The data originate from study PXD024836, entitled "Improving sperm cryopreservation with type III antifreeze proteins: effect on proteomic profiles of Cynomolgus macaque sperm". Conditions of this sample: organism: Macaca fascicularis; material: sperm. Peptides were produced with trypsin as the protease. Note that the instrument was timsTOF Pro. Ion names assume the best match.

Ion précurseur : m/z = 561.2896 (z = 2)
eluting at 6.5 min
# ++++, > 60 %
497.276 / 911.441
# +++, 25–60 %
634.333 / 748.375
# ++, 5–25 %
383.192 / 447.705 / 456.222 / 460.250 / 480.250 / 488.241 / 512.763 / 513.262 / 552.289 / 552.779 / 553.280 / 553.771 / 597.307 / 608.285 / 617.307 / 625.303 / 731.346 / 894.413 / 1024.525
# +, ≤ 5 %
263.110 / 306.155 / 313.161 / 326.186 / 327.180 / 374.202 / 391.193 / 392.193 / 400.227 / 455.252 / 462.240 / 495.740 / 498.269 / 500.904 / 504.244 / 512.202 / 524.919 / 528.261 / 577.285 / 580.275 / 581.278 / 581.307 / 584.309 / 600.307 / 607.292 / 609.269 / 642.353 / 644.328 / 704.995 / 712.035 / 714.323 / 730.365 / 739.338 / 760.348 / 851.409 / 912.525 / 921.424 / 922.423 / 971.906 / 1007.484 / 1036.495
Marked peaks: [(400.23, "y4"), (497.28, "y5"), (634.33, "y6"), (748.38, "y7"), (911.44, "y8"), (456.22, "y8++"), (1024.53, "y9"), (512.76, "y9++"), (374.20, "b3"), (488.24, "b4"), (625.30, "b5"), (480.25, "y5-NH3"), (617.31, "y6-NH3"), (731.35, "y7-NH3"), (894.41, "y8-NH3"), (447.71, "y8-NH3++"), (1007.48, "y9-NH3"), (504.24, "y9-NH3++"), (607.29, "b5-H2O"), (608.29, "b5-NH3"), (460.25, "a4"), (597.31, "a5"), (552.29, "precursor-H2O++"), (552.78, "precursor-NH3++"), (306.16, "int(HPA)"), (391.19, "int(LYN)"), (513.26, "y9++ 13C")]
Candidate: PLYNHPAGPR
ID confidence: confident
Formula: C51H76N16O13; Monoisotopic mass: 1120.5778 Da; Precursor error: -11.7 ppm; Explained intensity: 77%; Cleavages seen: 6 of 9; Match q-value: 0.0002; Measured neutral mass: 1120.565 Da; Residues whose order the peaks leave open: A7-R10